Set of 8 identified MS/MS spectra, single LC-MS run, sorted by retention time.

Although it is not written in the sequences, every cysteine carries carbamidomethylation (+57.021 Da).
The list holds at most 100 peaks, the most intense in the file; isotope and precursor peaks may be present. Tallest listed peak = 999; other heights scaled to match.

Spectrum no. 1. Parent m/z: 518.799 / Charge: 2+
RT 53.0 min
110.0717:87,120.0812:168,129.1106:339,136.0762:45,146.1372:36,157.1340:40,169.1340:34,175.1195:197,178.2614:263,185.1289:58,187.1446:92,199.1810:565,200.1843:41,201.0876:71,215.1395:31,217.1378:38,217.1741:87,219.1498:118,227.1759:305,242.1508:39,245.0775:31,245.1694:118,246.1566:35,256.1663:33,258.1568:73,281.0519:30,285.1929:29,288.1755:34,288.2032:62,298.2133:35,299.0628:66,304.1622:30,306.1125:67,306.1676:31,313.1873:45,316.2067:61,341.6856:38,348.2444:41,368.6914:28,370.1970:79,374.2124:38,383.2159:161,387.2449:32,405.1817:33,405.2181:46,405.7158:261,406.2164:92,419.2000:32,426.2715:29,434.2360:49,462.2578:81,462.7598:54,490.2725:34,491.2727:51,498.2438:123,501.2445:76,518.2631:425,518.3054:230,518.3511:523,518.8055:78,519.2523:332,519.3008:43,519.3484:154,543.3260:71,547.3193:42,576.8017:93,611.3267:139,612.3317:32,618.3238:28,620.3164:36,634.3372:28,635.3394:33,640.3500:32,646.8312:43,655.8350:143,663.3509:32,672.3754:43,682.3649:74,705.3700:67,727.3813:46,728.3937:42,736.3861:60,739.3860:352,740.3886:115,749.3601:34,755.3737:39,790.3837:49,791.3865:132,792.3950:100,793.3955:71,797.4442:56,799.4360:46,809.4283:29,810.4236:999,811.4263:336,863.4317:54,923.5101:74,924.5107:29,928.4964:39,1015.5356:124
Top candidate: LLAGAIDHAR, 99%
Observed mass: 1035.583 Da
Fragment assignments: y1 = 175.1195, y2 = 246.1566, y3 = 383.2159, y4 = 498.2438, y5 = 611.3267, y5^2+ = 306.1676, y6 = 682.3649, y6^2+ = 341.6856, y7 = 739.3860, y7^2+ = 370.1970, y8 = 810.4236, y8^2+ = 405.7158, y9 = 923.5101, y9^2+ = 462.2578, b2 = 227.1759, b3 = 298.2133, b5 = 426.2715, a2 = 199.1810, int LA-28 = 157.1340, int LA = 185.1289, int LAG = 242.1508, int LAGA = 313.1873, imm. H = 110.0717, a2 13C = 200.1843, y8^2+ 13C = 406.2164, y9^2+ 13C = 462.7598, y5 13C = 612.3317, y7 13C = 740.3886, y8 13C = 811.4263, y9 13C = 924.5107

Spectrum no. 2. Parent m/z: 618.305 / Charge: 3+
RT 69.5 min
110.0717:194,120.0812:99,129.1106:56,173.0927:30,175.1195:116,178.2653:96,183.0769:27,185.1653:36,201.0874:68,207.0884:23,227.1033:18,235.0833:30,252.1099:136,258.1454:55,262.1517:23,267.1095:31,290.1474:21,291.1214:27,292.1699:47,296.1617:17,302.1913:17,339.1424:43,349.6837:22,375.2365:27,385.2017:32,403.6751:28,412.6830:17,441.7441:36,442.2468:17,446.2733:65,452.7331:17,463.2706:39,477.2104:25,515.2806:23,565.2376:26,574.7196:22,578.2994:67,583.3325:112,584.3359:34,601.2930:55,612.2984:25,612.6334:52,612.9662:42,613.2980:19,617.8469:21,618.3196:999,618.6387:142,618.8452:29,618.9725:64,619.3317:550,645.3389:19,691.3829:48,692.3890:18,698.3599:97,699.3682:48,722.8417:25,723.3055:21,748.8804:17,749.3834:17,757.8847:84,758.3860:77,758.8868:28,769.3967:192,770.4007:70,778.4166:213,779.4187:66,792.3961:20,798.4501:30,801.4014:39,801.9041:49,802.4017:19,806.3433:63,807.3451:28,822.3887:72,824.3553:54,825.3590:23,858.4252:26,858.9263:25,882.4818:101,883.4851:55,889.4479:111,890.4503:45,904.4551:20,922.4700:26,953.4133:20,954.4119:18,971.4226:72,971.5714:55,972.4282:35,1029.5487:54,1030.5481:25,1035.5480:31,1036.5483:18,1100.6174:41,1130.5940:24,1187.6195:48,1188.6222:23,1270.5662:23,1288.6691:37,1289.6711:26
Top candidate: HNSPETGTFLADHAISR, 99%
Observed mass: 1851.893 Da
Fragment assignments: y1 = 175.1195, y2 = 262.1517, y3 = 375.2365, y4 = 446.2733, y5 = 583.3325, y5^2+ = 292.1699, y6 = 698.3599, y6^2+ = 349.6837, y7 = 769.3967, y7^2+ = 385.2017, y8 = 882.4818, y8^2+ = 441.7441, y9 = 1029.5487, y9^2+ = 515.2806, y10 = 1130.5940, y11 = 1187.6195, y12 = 1288.6691, y14^2+ = 757.8847, y15^2+ = 801.4014, y16^2+ = 858.4252, b2 = 252.1099, b3 = 339.1424, b5 = 565.2376, b7 = 723.3055, b8 = 824.3553, b8^2+ = 412.6830, b9 = 971.4226, b12 = 1270.5662, y14-18^2+ = 748.8804, y15-18^2+ = 792.3961, b2-17 = 235.0833, b8-18 = 806.3433, b8-18^2+ = 403.6751, b9-18 = 953.4133, b9-18^2+ = 477.2104, precursor-18^3+ = 612.2984, precursor-17^3+ = 612.6334, int PE = 227.1033, imm. H = 110.0717, imm. F = 120.0812, y8^2+ 13C = 442.2468, y5 13C = 584.3359, precursor-17^3+ 13C = 612.9662, precursor-17^3+ 13C2 = 613.2980, y6 13C = 699.3682, y14-18^2+ 13C = 749.3834, y14^2+ 13C = 758.3860, y14^2+ 13C2 = 758.8868, y7 13C = 770.4007, y15^2+ 13C = 801.9041, y15^2+ 13C2 = 802.4017, b8-18 13C = 807.3451, b8 13C = 825.3590, y16^2+ 13C = 858.9263, y8 13C = 883.4851, b9-18 13C = 954.4119, b9 13C = 972.4282, y9 13C = 1030.5481, y11 13C = 1188.6222, y12 13C = 1289.6711

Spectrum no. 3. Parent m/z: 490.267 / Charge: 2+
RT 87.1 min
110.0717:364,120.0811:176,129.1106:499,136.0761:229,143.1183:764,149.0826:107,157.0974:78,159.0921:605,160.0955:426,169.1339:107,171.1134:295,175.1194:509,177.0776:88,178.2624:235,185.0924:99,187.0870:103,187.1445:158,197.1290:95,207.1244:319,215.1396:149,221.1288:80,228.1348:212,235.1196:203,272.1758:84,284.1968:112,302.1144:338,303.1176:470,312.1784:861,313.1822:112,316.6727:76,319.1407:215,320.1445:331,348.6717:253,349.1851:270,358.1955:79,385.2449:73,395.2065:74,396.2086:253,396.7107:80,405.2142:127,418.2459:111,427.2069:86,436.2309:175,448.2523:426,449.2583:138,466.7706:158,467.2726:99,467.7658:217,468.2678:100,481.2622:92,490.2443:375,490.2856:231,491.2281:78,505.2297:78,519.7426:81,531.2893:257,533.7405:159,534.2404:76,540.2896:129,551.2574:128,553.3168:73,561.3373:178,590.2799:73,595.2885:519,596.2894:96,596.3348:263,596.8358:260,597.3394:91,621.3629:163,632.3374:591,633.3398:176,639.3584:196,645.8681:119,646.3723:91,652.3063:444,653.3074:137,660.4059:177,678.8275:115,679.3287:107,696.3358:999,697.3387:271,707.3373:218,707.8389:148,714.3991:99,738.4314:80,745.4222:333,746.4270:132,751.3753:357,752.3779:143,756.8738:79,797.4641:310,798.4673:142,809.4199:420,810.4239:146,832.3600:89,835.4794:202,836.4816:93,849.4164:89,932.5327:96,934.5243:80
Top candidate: GLLTM(+15.99)VSSR, 99%
Observed mass: 978.519 Da
Fragment assignments: y1 = 175.1194, y3 = 349.1851, y4 = 448.2523, y5 = 595.2885, y6 = 696.3358, y6^2+ = 348.6717, y7 = 809.4199, y7^2+ = 405.2142, b2 = 171.1134, b3 = 284.1968, b4 = 385.2449, y5-64 = 531.2893, y6-64 = 632.3374, y6-64^2+ = 316.6727, y7-64 = 745.4222, y7-18^2+ = 396.2086, a2 = 143.1183, precursor-18^2+ = 481.2622, y7-18^2+ 13C = 396.7107, y4 13C = 449.2583, y5 13C = 596.2894, y6-64 13C = 633.3398, y6 13C = 697.3387, y7-64 13C = 746.4270, y7 13C = 810.4239

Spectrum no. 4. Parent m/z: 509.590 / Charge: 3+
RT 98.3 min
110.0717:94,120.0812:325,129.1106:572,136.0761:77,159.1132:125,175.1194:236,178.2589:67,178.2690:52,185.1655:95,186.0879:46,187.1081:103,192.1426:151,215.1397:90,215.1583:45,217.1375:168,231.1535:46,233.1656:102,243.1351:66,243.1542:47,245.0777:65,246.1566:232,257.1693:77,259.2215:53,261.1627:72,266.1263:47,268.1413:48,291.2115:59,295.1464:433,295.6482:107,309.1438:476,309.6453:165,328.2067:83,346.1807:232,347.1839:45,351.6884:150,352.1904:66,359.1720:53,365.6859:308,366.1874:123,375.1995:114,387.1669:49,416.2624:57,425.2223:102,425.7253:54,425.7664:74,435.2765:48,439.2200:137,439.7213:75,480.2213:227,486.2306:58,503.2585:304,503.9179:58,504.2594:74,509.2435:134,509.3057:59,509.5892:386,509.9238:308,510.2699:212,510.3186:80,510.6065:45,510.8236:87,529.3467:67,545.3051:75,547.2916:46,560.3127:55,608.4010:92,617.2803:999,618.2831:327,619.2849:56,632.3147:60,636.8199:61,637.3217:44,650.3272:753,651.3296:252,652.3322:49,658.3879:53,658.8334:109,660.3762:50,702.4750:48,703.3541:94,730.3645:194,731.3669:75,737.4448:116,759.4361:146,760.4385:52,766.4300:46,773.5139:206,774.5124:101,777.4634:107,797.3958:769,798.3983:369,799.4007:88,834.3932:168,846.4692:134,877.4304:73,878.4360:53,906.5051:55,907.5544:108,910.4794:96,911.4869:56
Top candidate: (-17.03)-QRPDHLFFQEAR, 99%
Observed mass: 1525.748 Da
Fragment assignments: y1 = 175.1194, y2 = 246.1566, y3 = 375.1995, y4 = 503.2585, y5 = 650.3272, y6 = 797.3958, y7 = 910.4794, b2 = 268.1413, b4 = 480.2213, b5 = 617.2803, b5^2+ = 309.1438, b6 = 730.3645, b6^2+ = 365.6859, b7 = 877.4304, b7^2+ = 439.2200, y4-17 = 486.2306, y5-18 = 632.3147, precursor-17^3+ = 503.9179, precursor^3+ = 509.5892, int LF-28 = 233.1656, int LF = 261.1627, int FF = 295.1464, imm. H = 110.0717, imm. F = 120.0812, b5^2+ 13C = 309.6453, b6^2+ 13C = 366.1874, b7^2+ 13C = 439.7213, y4 13C = 504.2594, precursor^3+ 13C = 509.9238, b5 13C = 618.2831, b5 13C2 = 619.2849, y5 13C = 651.3296, y5 13C2 = 652.3322, b6 13C = 731.3669, y6 13C = 798.3983, y6 13C2 = 799.4007, b7 13C = 878.4360, y7 13C = 911.4869

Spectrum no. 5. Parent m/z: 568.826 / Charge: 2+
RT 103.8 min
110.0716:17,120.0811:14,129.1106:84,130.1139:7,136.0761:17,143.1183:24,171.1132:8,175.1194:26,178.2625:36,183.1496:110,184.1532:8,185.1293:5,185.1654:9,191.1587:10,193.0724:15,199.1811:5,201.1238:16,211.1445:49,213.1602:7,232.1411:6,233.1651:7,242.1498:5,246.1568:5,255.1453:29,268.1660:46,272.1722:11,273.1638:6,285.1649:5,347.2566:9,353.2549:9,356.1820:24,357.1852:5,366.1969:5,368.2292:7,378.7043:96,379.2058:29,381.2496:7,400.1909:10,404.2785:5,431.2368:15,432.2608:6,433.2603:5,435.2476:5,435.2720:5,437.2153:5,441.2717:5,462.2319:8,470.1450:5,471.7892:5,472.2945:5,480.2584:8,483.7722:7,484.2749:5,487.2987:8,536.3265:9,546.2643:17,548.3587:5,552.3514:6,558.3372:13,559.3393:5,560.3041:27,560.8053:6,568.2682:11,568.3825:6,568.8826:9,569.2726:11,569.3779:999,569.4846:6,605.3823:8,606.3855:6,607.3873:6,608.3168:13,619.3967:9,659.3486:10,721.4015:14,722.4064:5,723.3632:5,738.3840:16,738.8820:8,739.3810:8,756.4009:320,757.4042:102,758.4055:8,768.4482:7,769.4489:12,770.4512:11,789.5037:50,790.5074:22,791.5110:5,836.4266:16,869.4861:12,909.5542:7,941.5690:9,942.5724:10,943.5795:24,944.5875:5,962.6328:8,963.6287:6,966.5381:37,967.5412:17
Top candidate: GLPIPIDQQR, 99%
Observed mass: 1135.637 Da
Fragment assignments: y1 = 175.1194, y3 = 431.2368, y4 = 546.2643, y5 = 659.3486, y6 = 756.4009, y6^2+ = 378.7043, y7 = 869.4861, y7^2+ = 435.2476, y8 = 966.5381, y8^2+ = 483.7722, b2 = 171.1132, b3 = 268.1660, b4 = 381.2496, y2-18 = 285.1649, y6-18 = 738.3840, a2 = 143.1183, a4 = 353.2549, int LP-28 = 183.1496, int LP = 211.1445, int LP-28 13C = 184.1532, y6^2+ 13C = 379.2058, y8^2+ 13C = 484.2749, y6-18 13C = 739.3810, y6 13C = 757.4042, y6 13C2 = 758.4055, y8 13C = 967.5412

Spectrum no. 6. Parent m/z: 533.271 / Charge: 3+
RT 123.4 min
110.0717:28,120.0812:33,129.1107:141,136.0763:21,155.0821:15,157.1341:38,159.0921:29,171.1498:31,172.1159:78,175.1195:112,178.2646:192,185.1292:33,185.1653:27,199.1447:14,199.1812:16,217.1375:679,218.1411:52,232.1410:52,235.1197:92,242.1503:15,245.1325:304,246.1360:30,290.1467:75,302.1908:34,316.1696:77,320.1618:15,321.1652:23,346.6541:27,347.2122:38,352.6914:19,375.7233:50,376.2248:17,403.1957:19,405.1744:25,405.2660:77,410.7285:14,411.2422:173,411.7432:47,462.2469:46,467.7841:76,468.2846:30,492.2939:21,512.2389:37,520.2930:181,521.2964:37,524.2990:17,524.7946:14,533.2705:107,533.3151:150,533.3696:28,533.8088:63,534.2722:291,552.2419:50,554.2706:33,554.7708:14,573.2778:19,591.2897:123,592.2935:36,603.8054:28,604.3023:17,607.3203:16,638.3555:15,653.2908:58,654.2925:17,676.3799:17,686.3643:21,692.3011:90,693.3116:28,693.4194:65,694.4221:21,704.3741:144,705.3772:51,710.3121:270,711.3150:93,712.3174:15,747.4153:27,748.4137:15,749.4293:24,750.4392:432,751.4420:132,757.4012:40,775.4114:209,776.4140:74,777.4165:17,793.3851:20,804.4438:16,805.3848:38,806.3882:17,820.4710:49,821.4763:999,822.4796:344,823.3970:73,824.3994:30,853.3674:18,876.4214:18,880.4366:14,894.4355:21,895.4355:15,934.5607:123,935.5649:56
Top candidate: HPGGLELAIGTFDDR, 99%
Observed mass: 1596.791 Da
Fragment assignments: y1 = 175.1195, y2 = 290.1467, y3 = 405.1744, y4 = 552.2419, y5 = 653.2908, y6 = 710.3121, y7 = 823.3970, y8 = 894.4355, b2 = 235.1197, b5 = 462.2469, b6 = 591.2897, b7 = 704.3741, b7^2+ = 352.6914, b8 = 775.4114, y6-18 = 692.3011, y6-18^2+ = 346.6541, y7-18 = 805.3848, y7-18^2+ = 403.1957, y8-18 = 876.4214, b6-18 = 573.2778, b7-18 = 686.3643, b8-18 = 757.4012, a7 = 676.3799, a8 = 747.4153, precursor^3+ = 533.2705, int AIG = 242.1503, imm. H = 110.0717, imm. F = 120.0812, b6 13C = 592.2935, y5 13C = 654.2925, b7 13C = 705.3772, y6 13C = 711.3150, y6 13C2 = 712.3174, a8 13C = 748.4137, b8 13C = 776.4140, b8 13C2 = 777.4165, y7-18 13C = 806.3882, y7 13C = 824.3994, y8 13C = 895.4355

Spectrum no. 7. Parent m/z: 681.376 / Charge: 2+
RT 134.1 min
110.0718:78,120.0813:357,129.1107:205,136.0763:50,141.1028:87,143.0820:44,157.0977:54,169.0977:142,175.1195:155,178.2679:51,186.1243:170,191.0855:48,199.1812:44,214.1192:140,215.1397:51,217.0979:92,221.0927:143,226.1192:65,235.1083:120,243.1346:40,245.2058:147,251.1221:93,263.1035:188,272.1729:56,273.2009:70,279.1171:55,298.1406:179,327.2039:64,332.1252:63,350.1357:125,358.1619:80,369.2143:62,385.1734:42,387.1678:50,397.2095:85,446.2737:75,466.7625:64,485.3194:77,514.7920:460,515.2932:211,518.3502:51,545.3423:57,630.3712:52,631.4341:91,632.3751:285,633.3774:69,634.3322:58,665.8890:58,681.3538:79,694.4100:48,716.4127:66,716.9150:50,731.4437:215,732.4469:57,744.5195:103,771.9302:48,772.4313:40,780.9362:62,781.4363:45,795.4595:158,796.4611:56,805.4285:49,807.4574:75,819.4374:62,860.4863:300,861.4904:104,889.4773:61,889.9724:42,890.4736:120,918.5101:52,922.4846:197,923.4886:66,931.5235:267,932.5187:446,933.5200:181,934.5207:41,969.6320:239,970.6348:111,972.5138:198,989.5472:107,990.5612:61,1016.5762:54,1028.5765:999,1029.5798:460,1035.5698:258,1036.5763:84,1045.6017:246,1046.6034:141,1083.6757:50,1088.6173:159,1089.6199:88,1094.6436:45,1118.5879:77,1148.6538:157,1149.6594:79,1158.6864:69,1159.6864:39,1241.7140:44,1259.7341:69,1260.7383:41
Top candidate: YGIPAEVSVALSR, 99%
Observed mass: 1360.737 Da
Fragment assignments: y1 = 175.1195, y4 = 446.2737, y5 = 545.3423, y6 = 632.3751, y7 = 731.4437, y8 = 860.4863, y9 = 931.5235, y10 = 1028.5765, y10^2+ = 514.7920, b2 = 221.0927, int PAE = 298.1406, int PAEV = 397.2095, imm. Y = 136.0763, y10^2+ 13C = 515.2932, y6 13C = 633.3774, y7 13C = 732.4469, y8 13C = 861.4904, y10 13C = 1029.5798

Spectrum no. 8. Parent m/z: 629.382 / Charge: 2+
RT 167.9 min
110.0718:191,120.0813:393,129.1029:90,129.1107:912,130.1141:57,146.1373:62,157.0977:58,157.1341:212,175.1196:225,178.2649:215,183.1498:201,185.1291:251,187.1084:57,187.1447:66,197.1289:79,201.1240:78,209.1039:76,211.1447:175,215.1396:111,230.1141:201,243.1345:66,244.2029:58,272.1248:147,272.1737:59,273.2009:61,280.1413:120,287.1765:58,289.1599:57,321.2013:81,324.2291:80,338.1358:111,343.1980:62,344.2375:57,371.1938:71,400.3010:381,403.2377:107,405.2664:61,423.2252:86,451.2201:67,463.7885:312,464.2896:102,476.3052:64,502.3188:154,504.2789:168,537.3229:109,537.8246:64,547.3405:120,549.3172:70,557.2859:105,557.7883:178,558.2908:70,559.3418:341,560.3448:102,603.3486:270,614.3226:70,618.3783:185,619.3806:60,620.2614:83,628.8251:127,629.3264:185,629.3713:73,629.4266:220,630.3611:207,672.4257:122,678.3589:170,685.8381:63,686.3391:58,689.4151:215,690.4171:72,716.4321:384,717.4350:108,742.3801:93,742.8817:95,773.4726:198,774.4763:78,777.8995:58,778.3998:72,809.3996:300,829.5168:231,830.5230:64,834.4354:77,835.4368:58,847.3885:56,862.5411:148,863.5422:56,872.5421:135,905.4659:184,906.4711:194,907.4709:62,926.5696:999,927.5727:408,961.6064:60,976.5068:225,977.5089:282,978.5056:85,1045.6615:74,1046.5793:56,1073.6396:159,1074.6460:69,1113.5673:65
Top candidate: ALFPLLVTVER, 99%
Observed mass: 1256.749 Da
Fragment assignments: y1 = 175.1196, y4 = 504.2789, y5 = 603.3486, y6 = 716.4321, y7 = 829.5168, y8 = 926.5696, y8^2+ = 463.7885, y9 = 1073.6396, y9^2+ = 537.3229, b2 = 185.1291, a2 = 157.1341, int PLL = 324.2291, imm. F = 120.0813, y8^2+ 13C = 464.2896, y9^2+ 13C = 537.8246, y6 13C = 717.4350, y7 13C = 830.5230, y8 13C = 927.5727, y9 13C = 1074.6460

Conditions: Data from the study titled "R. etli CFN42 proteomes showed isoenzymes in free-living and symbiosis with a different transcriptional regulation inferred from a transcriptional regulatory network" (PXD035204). Organism of origin: Rhizobium etli CFN 42. Comparative proteomics of Rhizobium etli CFN42 grown free-living for 6 h in ammonium-succinate minimal medium versus bacteroids isolated from Phaseolus vulgaris nodules at 18 days post-inoculation. Protein profiles were used to identify condition-specific isoenzymes and to infer transcriptional regulatory networks for each state. Sample details: strain: CFN42; material: free-living cells; setting: free-living culture; time: 6 h growth; medium: minimal medium with ammonium chloride and succinate. The protease here was trypsin. Acquisition details: instrument LTQ, fragmentation HCD.